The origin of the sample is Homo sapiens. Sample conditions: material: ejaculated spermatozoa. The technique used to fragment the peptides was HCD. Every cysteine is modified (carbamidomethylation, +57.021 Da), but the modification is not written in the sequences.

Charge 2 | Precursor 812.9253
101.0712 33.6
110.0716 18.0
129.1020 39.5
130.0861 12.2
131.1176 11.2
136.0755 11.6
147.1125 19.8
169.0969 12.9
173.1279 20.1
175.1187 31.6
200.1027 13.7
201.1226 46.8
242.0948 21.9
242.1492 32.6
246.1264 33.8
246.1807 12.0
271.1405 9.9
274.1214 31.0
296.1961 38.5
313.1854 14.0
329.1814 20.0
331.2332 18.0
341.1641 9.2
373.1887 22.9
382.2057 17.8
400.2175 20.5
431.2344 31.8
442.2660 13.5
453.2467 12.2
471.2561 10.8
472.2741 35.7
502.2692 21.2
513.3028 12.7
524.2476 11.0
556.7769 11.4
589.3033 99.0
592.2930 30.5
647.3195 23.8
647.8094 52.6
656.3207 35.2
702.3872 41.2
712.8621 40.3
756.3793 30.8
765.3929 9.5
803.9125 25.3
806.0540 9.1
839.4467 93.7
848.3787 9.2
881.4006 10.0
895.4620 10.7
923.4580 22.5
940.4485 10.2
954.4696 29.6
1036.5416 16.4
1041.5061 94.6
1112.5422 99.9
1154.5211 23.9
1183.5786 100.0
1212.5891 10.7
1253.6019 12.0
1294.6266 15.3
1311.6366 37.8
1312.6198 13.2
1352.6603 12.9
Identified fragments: {"y1 +R": 175.1187, "y4 +GAQ": 431.2344, "y5 +A": 502.2692, "y6 +S": 589.3033, "y7 +I": 702.3872, "y8 +H": 839.4467, "y9 +D": 954.4696, "y10 +S": 1041.5061, "y11 +A": 1112.5422, "y11++": 556.7769, "y12 +A": 1183.5786, "y12++": 592.2930, "y13 +Q": 1311.6366, "y13++": 656.3207, "y14++ +I": 712.8621, "y15++ +S": 756.3793, "b2 +LS": 201.1226, "b4 +IQ": 442.2660, "b5 +A": 513.3028, "b9": 923.4580, "b10 +I": 1036.5416, "y13-H2O++": 647.3195, "y13-NH3++": 647.8094, "b3-H2O": 296.1961, "a2": 173.1279, "a9": 895.4620, "p-H2O++": 803.9125, "internal QA": 200.1027, "internal IQ": 242.1492, "internal QAA": 271.1405, "internal IQA": 313.1854, "internal SIQ": 329.1814, "internal SIQA": 400.2175, "Imm-Q": 101.0712, "Imm-H": 110.0716}
Sequence: LSIQAASDHISAGAQR
Estimated probability: 0.99
Next best: -
Mods: none | Calculated mass: 1623.8329 Da | Mass error: +1.9 ppm | Protein match: Glyceraldehyde-3-phosphate dehydrogenase, testis-specific (GAPDHS, O14556) | Residues: 174-189 | Protein's organism: Homo sapiens | Residues the ladder does not order: G13-Q15